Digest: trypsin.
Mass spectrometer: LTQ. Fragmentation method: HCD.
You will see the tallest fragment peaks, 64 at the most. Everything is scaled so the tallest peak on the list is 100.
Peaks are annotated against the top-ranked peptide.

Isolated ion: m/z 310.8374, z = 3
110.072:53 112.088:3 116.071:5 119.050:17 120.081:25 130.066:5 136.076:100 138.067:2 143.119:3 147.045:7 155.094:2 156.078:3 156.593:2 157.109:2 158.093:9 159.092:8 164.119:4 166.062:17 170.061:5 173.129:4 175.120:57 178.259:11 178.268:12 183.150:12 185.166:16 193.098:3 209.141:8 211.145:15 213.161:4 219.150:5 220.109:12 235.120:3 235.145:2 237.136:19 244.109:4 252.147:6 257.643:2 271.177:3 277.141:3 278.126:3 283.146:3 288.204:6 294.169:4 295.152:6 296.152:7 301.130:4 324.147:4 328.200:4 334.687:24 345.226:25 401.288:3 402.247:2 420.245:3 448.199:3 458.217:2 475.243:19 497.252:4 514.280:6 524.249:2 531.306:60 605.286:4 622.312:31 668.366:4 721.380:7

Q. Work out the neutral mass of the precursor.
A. 929.490 Da [(m/z − 1.00728) × 3].

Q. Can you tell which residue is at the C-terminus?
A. Residue: arginine (R).

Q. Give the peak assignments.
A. 175.120 (y1 +R) | 288.204 (y2 +I) | 345.226 (y3 +G) | 531.306 (y4 +W) | 668.366 (y5 +H) | 334.687 (y5²⁺) | 157.109 (y1-H2O) | 158.093 (y1-NH3) | 271.177 (y2-NH3) | 328.200 (y3-NH3) | 514.280 (y4-NH3) | 257.643 (y4-NH3²⁺) | 235.145 (a2) | 209.141 (VH-CO internal) | 237.136 (VH internal) | 244.109 (WG internal) | 296.152 (HW-CO internal) | 324.147 (HW internal) | 110.072 (imm(H)) | 112.088 (imm(R-NH3)) | 136.076 (imm(Y)) | 159.092 (imm(W))

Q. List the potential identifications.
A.
- YVHWGIR [99%]